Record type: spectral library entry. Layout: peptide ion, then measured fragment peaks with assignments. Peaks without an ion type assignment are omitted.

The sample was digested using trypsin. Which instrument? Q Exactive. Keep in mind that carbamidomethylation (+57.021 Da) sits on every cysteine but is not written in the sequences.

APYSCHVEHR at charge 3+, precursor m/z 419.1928
133.043 / 20 = imm. C(cam)
136.076 / 72 = imm. Y
141.102 / 47 = a2
157.108 / 4 = y1-H2O
158.092 / 4 = y1-NH3
169.097 / 15 = b2
175.119 / 100 = y1
209.140 / 5 = internal HV-CO
220.075 / 4 = internal SC-CO
223.107 / 17 = internal YS-CO
233.128 / 55 = internal PY-CO
237.135 / 4 = internal HV
248.070 / 5 = internal SC
249.099 / 15 = internal EH-H2O
251.102 / 3 = internal YS
261.124 / 10 = internal PY
267.109 / 6 = internal EH
270.102 / 6 = internal CH-CO
294.167 / 5 = y2-H2O
295.152 / 10 = y2-NH3
298.096 / 15 = internal CH
312.178 / 97 = y2
339.177 / 63 = y5 2+
348.158 / 6 = internal PYS
366.177 / 6 = internal HVE
385.129 / 16 = internal SCH
393.123 / 11 = internal YSC-H2O
395.514 / 10 = y9 3+
397.163 / 6 = internal CHV
410.186 / 3 = y6-H2O 2+
410.679 / 10 = y6-NH3 2+
411.136 / 3 = internal YSC
424.196 / 4 = y3-NH3
441.221 / 69 = y3
462.709 / 57 = y7 2+
484.196 / 10 = internal SCHV
535.235 / 12 = y8-H2O 2+
540.290 / 85 = y4
544.241 / 37 = y8 2+
548.193 / 4 = internal YSCH
645.244 / 3 = internal PYSCH
660.322 / 3 = y5-NH3
677.347 / 61 = y5
837.375 / 22 = y6
924.409 / 33 = y7
1087.478 / 6 = y8
Conf.: 99%